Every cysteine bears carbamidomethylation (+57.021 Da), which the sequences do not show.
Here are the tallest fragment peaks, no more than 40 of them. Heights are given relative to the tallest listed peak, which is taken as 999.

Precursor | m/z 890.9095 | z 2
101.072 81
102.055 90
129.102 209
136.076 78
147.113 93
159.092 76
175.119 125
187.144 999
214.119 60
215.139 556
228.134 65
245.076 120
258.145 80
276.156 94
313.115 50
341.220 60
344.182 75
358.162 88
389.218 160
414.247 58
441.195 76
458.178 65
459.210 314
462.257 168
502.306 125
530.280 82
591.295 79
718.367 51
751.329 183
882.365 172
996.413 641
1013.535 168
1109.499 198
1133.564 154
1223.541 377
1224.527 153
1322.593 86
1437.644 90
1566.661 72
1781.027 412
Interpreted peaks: 147.11 -> y1 +K; 276.16 -> y2 +E; 462.26 -> y4 +SV; 591.30 -> y5 +E; 751.33 -> y6 +C; 882.37 -> y7 +M; 996.41 -> y8 +N; 1109.50 -> y9 +I; 1223.54 -> y10 +N; 1322.59 -> y11 +V; 1437.64 -> y12 +D; 1566.66 -> y13 +E; 215.14 -> b2 +TL; 344.18 -> b3 +E; 459.21 -> b4 +D; 129.10 -> y1-H2O; 258.15 -> y2-H2O; 441.20 -> b4-H2O; 187.14 -> a2; 214.12 -> internal-VN; 228.13 -> internal-NI; 245.08 -> internal-ED; 358.16 -> internal-LED; 102.06 -> immonium E
Leading candidate: TLEDVNINMCESVEK
Probability correct: 99%
Elemental formula: C72H121N19O29S2 | Monoisotopic mass: 1779.8019 Da | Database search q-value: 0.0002 | Taxon: Trypanosoma brucei | Order not fixed by the main ion series: T1-L2, S12-V13

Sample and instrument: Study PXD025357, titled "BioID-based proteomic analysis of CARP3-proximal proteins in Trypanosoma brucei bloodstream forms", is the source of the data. The sample originates from Trypanosoma brucei. Experimental condition: material: cells; time: bloodstream form. The peptides result from digestion with trypsin. Acquisition instrument: Q Exactive. Charge deconvolution was applied to those fragments whose charge was readable.